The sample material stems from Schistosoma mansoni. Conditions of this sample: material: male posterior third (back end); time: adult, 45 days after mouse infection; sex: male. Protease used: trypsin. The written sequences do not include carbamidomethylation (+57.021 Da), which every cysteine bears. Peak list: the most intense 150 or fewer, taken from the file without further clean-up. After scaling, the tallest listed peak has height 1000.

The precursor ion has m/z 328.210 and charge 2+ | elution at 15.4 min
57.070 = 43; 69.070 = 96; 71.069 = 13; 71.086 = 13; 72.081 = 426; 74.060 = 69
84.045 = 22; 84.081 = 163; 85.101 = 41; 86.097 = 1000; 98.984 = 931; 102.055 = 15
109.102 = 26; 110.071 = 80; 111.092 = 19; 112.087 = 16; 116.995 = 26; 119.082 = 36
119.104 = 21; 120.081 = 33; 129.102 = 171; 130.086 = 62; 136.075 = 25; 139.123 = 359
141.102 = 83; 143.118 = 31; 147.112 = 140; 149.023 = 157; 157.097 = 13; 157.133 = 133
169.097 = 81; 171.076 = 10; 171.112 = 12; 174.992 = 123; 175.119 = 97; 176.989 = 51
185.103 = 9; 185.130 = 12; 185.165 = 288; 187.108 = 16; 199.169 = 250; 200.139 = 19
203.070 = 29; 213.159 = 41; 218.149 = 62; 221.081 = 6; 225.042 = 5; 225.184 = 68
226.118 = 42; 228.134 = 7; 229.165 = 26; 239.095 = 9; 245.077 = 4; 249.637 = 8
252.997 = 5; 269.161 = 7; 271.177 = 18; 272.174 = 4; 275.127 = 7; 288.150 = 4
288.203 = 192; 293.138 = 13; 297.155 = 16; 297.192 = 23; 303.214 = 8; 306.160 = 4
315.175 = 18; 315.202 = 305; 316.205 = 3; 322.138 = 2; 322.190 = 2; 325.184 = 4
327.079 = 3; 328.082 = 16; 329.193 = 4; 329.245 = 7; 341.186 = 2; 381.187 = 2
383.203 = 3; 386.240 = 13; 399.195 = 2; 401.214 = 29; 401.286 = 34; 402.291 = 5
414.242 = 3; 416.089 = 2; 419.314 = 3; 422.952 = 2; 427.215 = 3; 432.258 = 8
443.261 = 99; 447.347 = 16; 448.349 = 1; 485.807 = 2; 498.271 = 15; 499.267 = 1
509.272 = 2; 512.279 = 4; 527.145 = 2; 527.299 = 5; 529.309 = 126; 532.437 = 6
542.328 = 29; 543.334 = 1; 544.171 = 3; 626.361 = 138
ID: LVGAPAK
P(correct): 0.99
Other contenders: -
PTMs: none
Calculated monoisotopic mass: 654.4065 Da
Intensity explained: 43%
Backbone bonds with an ion: 6 of 6
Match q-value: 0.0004
Protein match: Putative heat shock protein 70 (Hsp70) (A0A3Q0KK62)
Organism: Schistosoma mansoni
Peak identities: 72.081 [V immonium], 84.081 [K-NH3 immonium], 86.097 [L/I immonium], 129.102 [y1-H2O], 130.086 [y1-NH3], 147.112 [y1], 185.165 [a2], 200.139 [y2-H2O], 213.159 [b2], 218.149 [y2], 226.118 [internal-GAP], 228.134 [internal-VGA], 297.155 [internal-GAPA], 297.192 [y3-H2O], 315.202 [y3], 316.205 [y3 isotope], 325.184 [internal-VGAP], 386.240 [y4], 443.261 [y5], 542.328 [y6], 543.334 [y6 isotope]